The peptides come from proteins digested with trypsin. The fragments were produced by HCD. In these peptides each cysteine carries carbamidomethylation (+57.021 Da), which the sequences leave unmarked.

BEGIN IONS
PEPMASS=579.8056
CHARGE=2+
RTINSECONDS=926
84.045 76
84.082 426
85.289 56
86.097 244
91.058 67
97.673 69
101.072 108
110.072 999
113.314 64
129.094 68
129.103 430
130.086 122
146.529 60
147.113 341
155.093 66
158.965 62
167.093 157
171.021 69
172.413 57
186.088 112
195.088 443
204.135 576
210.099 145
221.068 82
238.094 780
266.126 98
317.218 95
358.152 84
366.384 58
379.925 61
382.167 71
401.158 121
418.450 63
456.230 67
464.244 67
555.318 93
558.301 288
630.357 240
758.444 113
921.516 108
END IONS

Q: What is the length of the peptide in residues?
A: It contains 10 residues.

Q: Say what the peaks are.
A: 147.11 = y1 +K, 204.14 = y2 +G, 317.22 = y3 +I, 630.36 = y6 +GQQ, 921.52 = y8 +YK, 238.09 = b2 +[+43.0058]-GH, 401.16 = b3 +Y, 129.10 = y1-H2O, 130.09 = y1-NH3, 210.10 = a2, 186.09 = GQ internal, 84.05 = imm. Q-NH3, 84.08 = imm. K-NH3, 86.10 = imm. L/I, 101.07 = imm. Q, 110.07 = imm. H

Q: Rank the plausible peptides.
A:
1. [+43.0058]-GHYKGQQIGK 99%

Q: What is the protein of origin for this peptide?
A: Ribosomal protein uL24-like (RPL26L1, Q9UNX3), residues 60 to 69 (not unique: other genes encoding it, 1).

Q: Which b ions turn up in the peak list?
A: b2 and b3.

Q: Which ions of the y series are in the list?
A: y1, y2, y3, y6 and y8.